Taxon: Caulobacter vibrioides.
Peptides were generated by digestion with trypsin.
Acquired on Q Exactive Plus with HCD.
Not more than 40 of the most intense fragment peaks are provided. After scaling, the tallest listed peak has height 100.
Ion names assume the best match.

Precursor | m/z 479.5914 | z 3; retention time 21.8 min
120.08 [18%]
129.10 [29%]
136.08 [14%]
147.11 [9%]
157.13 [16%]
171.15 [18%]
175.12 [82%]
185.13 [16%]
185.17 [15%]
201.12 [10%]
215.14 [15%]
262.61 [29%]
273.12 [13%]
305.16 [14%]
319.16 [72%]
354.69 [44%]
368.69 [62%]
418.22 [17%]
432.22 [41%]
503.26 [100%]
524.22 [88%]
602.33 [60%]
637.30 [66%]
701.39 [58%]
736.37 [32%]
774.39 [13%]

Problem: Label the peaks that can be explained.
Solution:
| m/z | ion |
|---|---|
| 175.12 | y1 |
| 262.61 | b4 2+ |
| 273.12 | y2-NH3 |
| 319.16 | b5 2+ |
| 368.69 | b6 2+ |
| 418.22 | b7 2+ |
| 432.22 | y4 |
| 503.26 | y5 |
| 524.22 | b4 |
| 602.33 | y6 |
| 637.30 | b5 |
| 701.39 | y7 |
| 736.37 | b6 |

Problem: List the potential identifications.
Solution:
1. DDRHLVVVAAADR | 99%

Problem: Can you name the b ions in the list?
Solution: b4, b5, b6 and b7.

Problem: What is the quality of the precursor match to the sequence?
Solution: Calc. m/z 479.5917, error -0.6 ppm.